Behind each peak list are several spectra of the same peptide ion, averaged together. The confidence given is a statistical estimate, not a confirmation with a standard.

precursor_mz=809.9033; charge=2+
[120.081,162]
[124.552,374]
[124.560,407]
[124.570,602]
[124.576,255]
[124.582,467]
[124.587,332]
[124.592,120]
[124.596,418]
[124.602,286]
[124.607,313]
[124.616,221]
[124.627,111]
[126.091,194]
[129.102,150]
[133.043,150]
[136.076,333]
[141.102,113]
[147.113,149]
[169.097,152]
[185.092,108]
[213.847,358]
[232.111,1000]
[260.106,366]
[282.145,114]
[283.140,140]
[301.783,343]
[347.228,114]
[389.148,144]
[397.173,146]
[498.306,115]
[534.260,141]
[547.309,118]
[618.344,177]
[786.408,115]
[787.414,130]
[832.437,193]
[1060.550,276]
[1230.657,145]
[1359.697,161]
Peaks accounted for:
* 126.091 = K(ac)-NH3 immonium
* 129.102 = y1-H2O
* 133.043 = a1
* 147.113 = y1
* 232.111 = a2
* 260.106 = b2
* 347.228 = y3
* 389.148 = b3
* 547.309 = y5
* 618.344 = y6
* 832.437 = y8
* 1060.550 = y10
* 1230.657 = y11
* 1359.697 = y12
Best candidate: C[Carbamidomethyl]VEK[Acetyl]DIDVAAESLK
Confidence: 99%
Molecular formula: C68H115N17O26S; Calculated monoisotopic mass: 1617.7920 Da; Share of listed intensity explained: 34%; Taxon: Escherichia coli; Order not shown by the fragments: C1-V2, D5-I6, D7-V8, A10-E11, S12-L13

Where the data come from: The analysed material came from Escherichia coli. Peptides were fragmented with HCD.